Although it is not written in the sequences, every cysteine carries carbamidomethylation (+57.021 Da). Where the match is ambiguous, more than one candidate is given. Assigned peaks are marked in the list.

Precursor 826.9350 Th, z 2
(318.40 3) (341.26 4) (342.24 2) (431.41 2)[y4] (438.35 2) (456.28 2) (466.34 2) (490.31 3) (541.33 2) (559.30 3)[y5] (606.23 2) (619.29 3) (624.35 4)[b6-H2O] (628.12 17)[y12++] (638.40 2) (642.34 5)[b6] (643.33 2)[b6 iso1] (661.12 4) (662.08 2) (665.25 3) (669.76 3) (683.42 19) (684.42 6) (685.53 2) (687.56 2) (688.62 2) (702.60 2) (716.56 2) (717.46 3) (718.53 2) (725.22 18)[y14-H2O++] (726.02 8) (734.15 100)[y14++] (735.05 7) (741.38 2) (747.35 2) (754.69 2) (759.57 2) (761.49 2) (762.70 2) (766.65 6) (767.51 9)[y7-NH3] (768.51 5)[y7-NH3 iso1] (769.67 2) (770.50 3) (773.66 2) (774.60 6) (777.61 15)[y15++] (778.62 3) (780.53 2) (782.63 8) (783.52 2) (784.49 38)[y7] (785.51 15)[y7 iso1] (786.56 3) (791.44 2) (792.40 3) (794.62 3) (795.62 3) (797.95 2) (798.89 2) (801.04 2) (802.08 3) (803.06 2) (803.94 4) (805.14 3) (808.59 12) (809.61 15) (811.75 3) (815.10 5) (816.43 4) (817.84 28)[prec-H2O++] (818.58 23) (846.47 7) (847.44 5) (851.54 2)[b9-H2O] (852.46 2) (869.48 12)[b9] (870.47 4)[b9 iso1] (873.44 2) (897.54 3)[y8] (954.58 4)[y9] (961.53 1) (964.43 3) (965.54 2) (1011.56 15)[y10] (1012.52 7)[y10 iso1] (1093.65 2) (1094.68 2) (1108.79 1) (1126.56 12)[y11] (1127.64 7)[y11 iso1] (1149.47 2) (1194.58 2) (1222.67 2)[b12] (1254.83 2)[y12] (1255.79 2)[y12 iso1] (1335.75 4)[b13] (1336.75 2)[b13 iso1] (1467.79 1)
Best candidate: VSPDKDGGLPQQLGNK
ID confidence: almost certain, 99%
Alternatives: nothing close
Theoretical neutral mass: 1651.8529 Da
Bond coverage: 11 of 15
Measured neutral mass: 1651.855 Da
Order not shown by the fragments: P3-D4, P10-Q11, G14-K16

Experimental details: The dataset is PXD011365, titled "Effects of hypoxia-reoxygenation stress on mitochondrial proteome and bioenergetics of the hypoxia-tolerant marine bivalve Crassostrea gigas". Derived from Magallana gigas. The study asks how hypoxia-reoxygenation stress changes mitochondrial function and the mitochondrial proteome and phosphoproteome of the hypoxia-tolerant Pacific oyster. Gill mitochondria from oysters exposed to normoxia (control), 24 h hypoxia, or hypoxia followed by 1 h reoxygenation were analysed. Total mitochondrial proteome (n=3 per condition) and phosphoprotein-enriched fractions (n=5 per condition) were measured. Digestion was done with trypsin. Fragment masses are of low resolution, good to about 0.5 m/z.